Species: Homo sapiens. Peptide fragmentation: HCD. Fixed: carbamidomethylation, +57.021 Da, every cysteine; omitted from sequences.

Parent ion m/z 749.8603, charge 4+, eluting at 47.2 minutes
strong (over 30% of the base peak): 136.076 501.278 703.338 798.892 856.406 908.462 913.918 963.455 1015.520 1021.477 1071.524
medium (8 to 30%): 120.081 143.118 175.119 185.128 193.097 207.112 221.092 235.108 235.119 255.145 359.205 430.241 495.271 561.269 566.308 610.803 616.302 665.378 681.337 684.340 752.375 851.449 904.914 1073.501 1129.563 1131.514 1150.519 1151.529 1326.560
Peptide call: GEPHFIAVGYVDDTQFVRFDSDAASPR, 99%
Mass error: +0.7 ppm | Explained intensity: 85% | Bond coverage: 17 of 26 | Precursor neutral mass: 2995.412 Da
Ions assigned: immonium F at 120.081, immonium Y at 136.076, y1 at 175.119, int IA at 185.128, int GY-CO at 193.097, y4-NH3 2+ at 207.112, int GY at 221.092, int PH at 235.119, y2-NH3 at 255.145, y3 at 359.205, y4 at 430.241, int PHFI at 495.271, y5 at 501.278, y10 2+ at 561.269, int PHFIA at 566.308, y11 2+ at 610.803, y6 at 616.302, int PHFIAV at 665.378, b6 at 681.337, y12 2+ at 684.340, y7 at 703.338, b7 at 752.375, y14 2+ at 798.892, b8 at 851.449, y15 2+ at 856.406, y16-H2O 2+ at 904.914, b9 at 908.462, y16 2+ at 913.918, y17 2+ at 963.455, b10 at 1071.524, y19 2+ at 1073.501